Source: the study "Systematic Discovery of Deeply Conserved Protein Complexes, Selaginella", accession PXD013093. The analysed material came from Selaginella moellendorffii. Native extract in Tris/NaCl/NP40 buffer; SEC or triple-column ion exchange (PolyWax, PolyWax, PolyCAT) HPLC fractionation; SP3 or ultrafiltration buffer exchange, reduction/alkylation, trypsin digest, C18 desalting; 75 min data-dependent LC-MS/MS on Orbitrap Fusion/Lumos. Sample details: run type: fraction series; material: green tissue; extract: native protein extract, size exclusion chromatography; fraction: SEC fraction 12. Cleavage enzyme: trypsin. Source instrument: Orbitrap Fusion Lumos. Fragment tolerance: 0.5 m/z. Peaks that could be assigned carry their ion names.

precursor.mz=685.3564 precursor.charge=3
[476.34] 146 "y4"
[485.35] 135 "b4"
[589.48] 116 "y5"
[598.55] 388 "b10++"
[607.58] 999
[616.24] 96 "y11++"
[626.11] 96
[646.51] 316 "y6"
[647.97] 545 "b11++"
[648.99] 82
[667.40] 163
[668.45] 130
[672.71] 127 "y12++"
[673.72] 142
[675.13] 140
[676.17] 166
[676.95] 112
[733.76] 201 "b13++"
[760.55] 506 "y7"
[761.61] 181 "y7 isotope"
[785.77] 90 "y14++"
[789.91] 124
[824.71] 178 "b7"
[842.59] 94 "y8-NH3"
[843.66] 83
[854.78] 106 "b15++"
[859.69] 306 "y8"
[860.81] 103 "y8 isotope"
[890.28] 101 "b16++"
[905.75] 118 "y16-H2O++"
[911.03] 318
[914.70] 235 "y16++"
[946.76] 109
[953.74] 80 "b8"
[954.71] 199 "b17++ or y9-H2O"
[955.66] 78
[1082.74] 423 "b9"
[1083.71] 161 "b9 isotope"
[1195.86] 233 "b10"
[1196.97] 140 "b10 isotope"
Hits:
#1 LLEEPEIEEIVNGIEAEK, 0.99
Modifications: none | Theoretical neutral mass: 2053.0467 Da | Precursor mass error: +0.3 ppm | Source protein: Proteasome subunit alpha type (SELMODRAFT_145179, D8QYL1) | Position in protein: 219-236 | Measured neutral mass: 2053.047 Da | Residues whose order the peaks leave open: P5-E6, E17-K18